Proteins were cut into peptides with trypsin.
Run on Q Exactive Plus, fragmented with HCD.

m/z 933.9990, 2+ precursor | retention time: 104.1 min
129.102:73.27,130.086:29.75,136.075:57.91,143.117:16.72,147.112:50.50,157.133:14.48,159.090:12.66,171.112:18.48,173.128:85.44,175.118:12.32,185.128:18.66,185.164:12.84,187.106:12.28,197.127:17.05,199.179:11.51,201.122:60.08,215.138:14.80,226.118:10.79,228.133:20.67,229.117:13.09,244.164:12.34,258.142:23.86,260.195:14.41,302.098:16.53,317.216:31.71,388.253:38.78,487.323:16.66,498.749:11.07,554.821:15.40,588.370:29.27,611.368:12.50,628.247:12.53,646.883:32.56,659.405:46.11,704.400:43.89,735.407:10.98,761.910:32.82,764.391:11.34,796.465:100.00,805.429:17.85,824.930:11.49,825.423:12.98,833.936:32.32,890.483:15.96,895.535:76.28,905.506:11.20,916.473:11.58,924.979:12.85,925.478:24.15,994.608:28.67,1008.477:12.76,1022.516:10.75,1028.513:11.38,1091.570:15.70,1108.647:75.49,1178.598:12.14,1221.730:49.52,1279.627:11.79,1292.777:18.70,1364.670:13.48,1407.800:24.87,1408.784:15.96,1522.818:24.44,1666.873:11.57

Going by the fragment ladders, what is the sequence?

The precursor is at m/z 933.9990, its charge is 2+, and its neutral mass is 1865.983 Da.

y series, C-terminal residue first, counted from water plus a proton (19.018):
y1 147.112: +128.094 = K
y2 260.195: +113.083 = L/I
y3 317.216: +57.021 = G
y4 388.253: +71.037 = A
y5 487.323: +99.070 = V
y6 588.370: +101.047 = T
y7 659.405: +71.035 = A
y8 796.465: +137.060 = H
y9 895.535: +99.070 = V
y10 994.608: +99.073 = V
y11 1108.647: +114.039 = N
y12 1221.730: +113.083 = L/I
y13 1292.777: +71.047 = A
y14 1407.800: +115.023 = possibly D
y15 1522.818: +115.018 = D
y17 1666.873: +144.055 = a gap, perhaps G + S
Spacing between the final y ion and MH+: 200.12 = a gap, perhaps L/I + S, or T + V

b series | from N-terminus | start H+ (1.007):
b2 201.122: +200.115 = a gap, perhaps L/I + S, or T + V
b3 258.142: +57.020 = G
b? 1279.627: +1021.485 = an unresolved gap

Given the precursor mass, the b ion at 258.142 and the y ion at 1522.818 break bonds that are 87.04 apart: S

Result: {200.115}GSD{115.023}ALNVVHATVAGLK, incomplete where a mass is shown. Mass does not tell L from I, so L stands for either.

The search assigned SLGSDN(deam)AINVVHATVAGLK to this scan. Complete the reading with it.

200.115 = SL (calculated 200.116)
115.023 = N(deam) (calculated 115.027)
Whole peptide: calculated 1865.985 Da, measured 1865.983.

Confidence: very high, 99%
Marked peaks:
mz,ion
129.102,y_1-H2O
130.086,y_1-NH3
143.117,internal LG-CO
147.112,y_1
157.133,internal AI-CO
171.112,internal LG
173.128,a_2
185.128,internal AI
201.122,b_2
228.133,internal IN
258.142,b_3
260.195,y_2
302.098,internal DN(deam)A
317.216,y_3
388.253,y_4
487.323,y_5
554.821,y_11²⁺
588.370,y_6
611.368,y_12²⁺
628.247,b_7-H2O
646.883,y_13²⁺
659.405,y_7
704.400,y_14²⁺
761.910,y_15²⁺
796.465,y_8
805.429,y_16²⁺
824.930,y_17-H2O²⁺
825.423,y_17-NH3²⁺
833.936,y_17²⁺
890.483,y_18²⁺
895.535,y_9
924.979,precursor-H2O²⁺
925.478,precursor-NH3²⁺
994.608,y_10
1108.647,y_11
1221.730,y_12
1279.627,b_13
1292.777,y_13
1407.800,y_14
1522.818,y_15
1666.873,y_17